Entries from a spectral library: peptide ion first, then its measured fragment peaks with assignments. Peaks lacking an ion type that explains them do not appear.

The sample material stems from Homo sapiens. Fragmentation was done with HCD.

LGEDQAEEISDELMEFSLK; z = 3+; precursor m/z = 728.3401
m/z: 120.081 Int.: 10 (imm F)
m/z: 129.102 Int.: 8 (y1-H2O)
m/z: 130.086 Int.: 7 (y1-NH3)
m/z: 147.113 Int.: 16 (y1)
m/z: 171.113 Int.: 6 (b2)
m/z: 173.129 Int.: 6 (internal IS-CO)
m/z: 175.072 Int.: 5 (internal SD-CO)
m/z: 187.072 Int.: 5 (internal GE)
m/z: 201.087 Int.: 6 (internal AE)
m/z: 201.123 Int.: 4 (internal IS)
m/z: 203.066 Int.: 18 (internal SD)
m/z: 215.139 Int.: 7 (internal EI-CO)
m/z: 241.082 Int.: 4 (internal EE-H2O)
m/z: 243.133 Int.: 5 (internal EI)
m/z: 244.093 Int.: 6 (internal DQ)
m/z: 245.077 Int.: 19 (internal ED)
m/z: 259.090 Int.: 6 (internal EE)
m/z: 260.197 Int.: 13 (y2)
m/z: 261.090 Int.: 13 (internal ME)
m/z: 277.118 Int.: 7 (internal EF)
m/z: 300.155 Int.: 5 (b3)
m/z: 302.098 Int.: 5 (internal GED)
m/z: 314.098 Int.: 6 (internal SDE-H2O)
m/z: 330.129 Int.: 7 (internal AEE)
m/z: 332.109 Int.: 22 (internal SDE)
m/z: 347.229 Int.: 29 (y3)
m/z: 358.161 Int.: 6 (internal DEL)
m/z: 415.181 Int.: 8 (b4)
m/z: 445.193 Int.: 11 (internal EISD)
m/z: 494.297 Int.: 39 (y4)
m/z: 526.212 Int.: 5 (b5-NH3)
m/z: 543.240 Int.: 14 (b5)
m/z: 597.253 Int.: 6 (b6-NH3)
m/z: 605.330 Int.: 9 (y5-H2O)
m/z: 614.279 Int.: 11 (b6)
m/z: 623.340 Int.: 50 (y5)
m/z: 725.311 Int.: 9 (b7-H2O)
m/z: 743.319 Int.: 19 (b7)
m/z: 754.380 Int.: 100 (y6)
m/z: 844.368 Int.: 4 (a8)
m/z: 854.352 Int.: 15 (b8-H2O)
m/z: 855.344 Int.: 11 (b8-NH3)
m/z: 867.464 Int.: 44 (y7)
m/z: 872.362 Int.: 57 (b8)
m/z: 967.434 Int.: 5 (b9-H2O)
m/z: 978.500 Int.: 7 (y8-H2O)
m/z: 985.446 Int.: 17 (b9)
m/z: 996.506 Int.: 22 (y8)
m/z: 1111.534 Int.: 26 (y9)
m/z: 1180.555 Int.: 7 (y10-H2O)
m/z: 1187.504 Int.: 11 (b11)
m/z: 1198.565 Int.: 43 (y10)
m/z: 1316.552 Int.: 14 (b12)
Probability correct: 99%

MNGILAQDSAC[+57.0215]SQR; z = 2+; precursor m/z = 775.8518
m/z: 158.093 Int.: 5 (y1-NH3)
m/z: 172.072 Int.: 21 (internal NG)
m/z: 175.119 Int.: 37 (y1)
m/z: 198.087 Int.: 6 (internal SQ-H2O)
m/z: 216.098 Int.: 7 (internal SQ)
m/z: 244.093 Int.: 8 (internal QD)
m/z: 246.090 Int.: 25 (b2)
m/z: 285.103 Int.: 8 (b3-H2O)
m/z: 285.156 Int.: 16 (internal NGI)
m/z: 303.112 Int.: 100 (b3)
m/z: 388.202 Int.: 14 (a4)
m/z: 390.210 Int.: 6 (y3)
m/z: 399.169 Int.: 5 (b4-NH3)
m/z: 416.195 Int.: 4 (b4)
m/z: 708.309 Int.: 52 (y6)
m/z: 823.340 Int.: 37 (y7)
m/z: 951.402 Int.: 28 (y8)
m/z: 1022.431 Int.: 75 (y9)
m/z: 1135.515 Int.: 58 (y10)
Probability correct: 90%